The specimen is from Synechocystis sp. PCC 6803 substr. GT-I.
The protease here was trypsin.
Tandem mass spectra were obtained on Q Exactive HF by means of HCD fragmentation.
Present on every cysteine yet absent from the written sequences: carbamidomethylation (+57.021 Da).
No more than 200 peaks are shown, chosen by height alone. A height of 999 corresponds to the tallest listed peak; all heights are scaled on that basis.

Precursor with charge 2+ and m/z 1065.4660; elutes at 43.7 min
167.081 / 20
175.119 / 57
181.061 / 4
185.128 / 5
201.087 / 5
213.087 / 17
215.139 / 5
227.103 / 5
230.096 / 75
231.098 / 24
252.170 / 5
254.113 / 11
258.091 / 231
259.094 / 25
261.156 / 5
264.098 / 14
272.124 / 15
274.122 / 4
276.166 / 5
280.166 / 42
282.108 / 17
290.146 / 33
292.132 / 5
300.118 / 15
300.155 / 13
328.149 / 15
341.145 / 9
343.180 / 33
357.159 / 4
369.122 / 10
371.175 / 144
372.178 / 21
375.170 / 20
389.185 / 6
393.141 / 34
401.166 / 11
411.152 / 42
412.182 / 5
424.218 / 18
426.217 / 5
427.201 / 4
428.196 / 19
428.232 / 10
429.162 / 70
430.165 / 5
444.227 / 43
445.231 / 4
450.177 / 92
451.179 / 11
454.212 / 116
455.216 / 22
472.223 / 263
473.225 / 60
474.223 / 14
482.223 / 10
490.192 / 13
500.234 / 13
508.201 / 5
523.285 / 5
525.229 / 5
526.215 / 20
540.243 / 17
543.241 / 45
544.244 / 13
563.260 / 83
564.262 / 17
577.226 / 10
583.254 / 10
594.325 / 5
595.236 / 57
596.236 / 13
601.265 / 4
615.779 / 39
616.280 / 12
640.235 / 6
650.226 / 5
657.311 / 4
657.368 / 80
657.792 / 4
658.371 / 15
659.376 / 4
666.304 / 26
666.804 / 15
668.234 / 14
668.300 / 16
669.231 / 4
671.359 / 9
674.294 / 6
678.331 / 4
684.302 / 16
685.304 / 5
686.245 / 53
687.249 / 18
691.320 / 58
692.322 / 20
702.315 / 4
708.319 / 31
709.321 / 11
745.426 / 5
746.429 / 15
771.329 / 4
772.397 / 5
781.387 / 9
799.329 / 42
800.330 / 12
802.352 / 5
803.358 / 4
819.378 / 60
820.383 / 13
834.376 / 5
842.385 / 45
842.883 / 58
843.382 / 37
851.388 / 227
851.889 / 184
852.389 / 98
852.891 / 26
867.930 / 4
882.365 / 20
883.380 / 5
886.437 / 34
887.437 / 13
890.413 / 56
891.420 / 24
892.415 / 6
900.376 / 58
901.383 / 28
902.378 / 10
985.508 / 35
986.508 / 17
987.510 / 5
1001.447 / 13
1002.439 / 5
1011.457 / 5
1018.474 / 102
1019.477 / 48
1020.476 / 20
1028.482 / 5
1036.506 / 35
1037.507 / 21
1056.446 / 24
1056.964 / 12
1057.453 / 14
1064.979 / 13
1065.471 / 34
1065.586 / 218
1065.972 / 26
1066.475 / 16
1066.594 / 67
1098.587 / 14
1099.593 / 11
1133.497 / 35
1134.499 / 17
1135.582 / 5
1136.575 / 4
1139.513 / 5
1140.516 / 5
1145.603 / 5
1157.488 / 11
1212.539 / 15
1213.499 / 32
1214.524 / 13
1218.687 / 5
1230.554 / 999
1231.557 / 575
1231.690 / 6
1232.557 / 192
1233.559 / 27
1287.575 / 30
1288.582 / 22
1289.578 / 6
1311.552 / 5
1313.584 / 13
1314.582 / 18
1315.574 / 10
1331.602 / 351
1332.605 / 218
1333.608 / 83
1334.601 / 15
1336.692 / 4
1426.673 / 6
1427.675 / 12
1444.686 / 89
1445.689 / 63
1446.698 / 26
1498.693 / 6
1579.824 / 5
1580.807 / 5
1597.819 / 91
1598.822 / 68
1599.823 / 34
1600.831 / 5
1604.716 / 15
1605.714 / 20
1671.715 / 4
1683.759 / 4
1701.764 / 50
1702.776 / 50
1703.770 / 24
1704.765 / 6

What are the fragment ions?
y1 at 175.119, b2-H2O at 181.061, int(PD) at 213.087, int(LT) at 215.139, int(EP) at 227.103, int(PC-CO) at 230.096, int(TE) at 231.098, int(PC) at 258.091, int(PC) M+1 at 259.094, a3 at 272.124, int(CL) at 274.122, b3-H2O at 282.108, y2 at 290.146, b3 at 300.118, int(TEP) at 328.149, int(PDQ) at 341.145, int(CLT-H2O) at 357.159, int(PCL) at 371.175, int(PCL) M+1 at 372.178, int(CLT) at 375.170, a4 at 401.166, b4-H2O at 411.152, int(PDQA) at 412.182, b4 at 429.162, b4 M+1 at 430.165, y3 at 450.177, y3 M+1 at 451.179, int(PCLT) at 472.223, int(PCLT) M+1 at 473.225, b5-H2O at 508.201, b5 at 526.215, int(PDQAQ) at 540.243, y4 at 563.260, y4 M+1 at 564.262, y10++ at 615.779, y10++ M+1 at 616.280, y11-NH3++ at 657.792, y11++ at 666.304, y11++ M+1 at 666.804, b6-H2O at 668.234, int(PDQAQQ) at 668.300, y5-NH3 at 674.294, int(PCLTPD) at 684.302, int(PCLTPD) M+1 at 685.304, b6 at 686.245, b6 M+1 at 687.249, y5 at 691.320, y5 M+1 at 692.322, a7 at 771.329, b7 at 799.329, b7 M+1 at 800.330, y6-NH3 at 802.352, y6-NH3 M+1 at 803.358, y6 at 819.378, y6 M+1 at 820.383, y14-H2O++ at 842.385, y14-NH3++ at 842.883, y14-NH3++ M+1 at 843.382, y14++ at 851.388, y14++ M+1 at 851.889, y14++ M+2 at 852.389, y14++ M+3 at 852.891, b8-H2O at 882.365, y7 at 890.413, y7 M+1 at 891.420, b8 at 900.376, b8 M+1 at 901.383, b8 M+2 at 902.378, y8-NH3 at 1001.447, y8 at 1018.474, y8 M+1 at 1019.477, y8 M+2 at 1020.476, precursor++ at 1065.471, precursor++ M+1 at 1065.972, precursor++ M+2 at 1066.475, y9 at 1133.497, y9 M+1 at 1134.499, y10-H2O at 1212.539, y10 at 1230.554, y10 M+1 at 1231.557, y10 M+2 at 1232.557, y10 M+3 at 1233.559, b12 at 1311.552, y11-H2O at 1313.584, y11-NH3 at 1314.582, y11-NH3 M+1 at 1315.574, y11 at 1331.602, y11 M+1 at 1332.605, y11 M+2 at 1333.608, y11 M+3 at 1334.601, y12-H2O at 1426.673, y12 at 1444.686, y12 M+1 at 1445.689, y12 M+2 at 1446.698, y13 at 1604.716, y13 M+1 at 1605.714, y14-H2O at 1683.759, y14 at 1701.764, y14 M+1 at 1702.776, y14 M+2 at 1703.770, y14 M+3 at 1704.765

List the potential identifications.
1. (pyro)-QSTEPCLTPDQAQQLCDR - secure

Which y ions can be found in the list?
y1, y2, y3, y4, y5, y6, y7, y8, y9, y10, y11, y12, y13 and y14.

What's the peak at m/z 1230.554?
The ion observed at m/z 1230.554 is y10. It represents the last 10 residues (PDQAQQLCDR), charge 1+.

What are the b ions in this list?
b3, b4, b5, b6, b7, b8 and b12.